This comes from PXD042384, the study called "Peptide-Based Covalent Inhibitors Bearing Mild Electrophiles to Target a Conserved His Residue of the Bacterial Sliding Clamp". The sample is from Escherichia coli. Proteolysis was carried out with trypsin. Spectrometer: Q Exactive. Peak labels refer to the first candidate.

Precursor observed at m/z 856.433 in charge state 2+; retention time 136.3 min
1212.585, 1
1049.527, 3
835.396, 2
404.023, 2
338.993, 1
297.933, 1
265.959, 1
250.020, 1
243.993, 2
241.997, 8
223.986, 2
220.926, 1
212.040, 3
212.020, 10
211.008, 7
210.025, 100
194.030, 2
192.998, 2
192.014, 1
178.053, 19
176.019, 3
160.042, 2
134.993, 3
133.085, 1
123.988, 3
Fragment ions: y7 = 835.396; y9 = 1049.527; y10 = 1212.585
Peptide: LGIDTYTLLEEMASR
Confidence: 0.60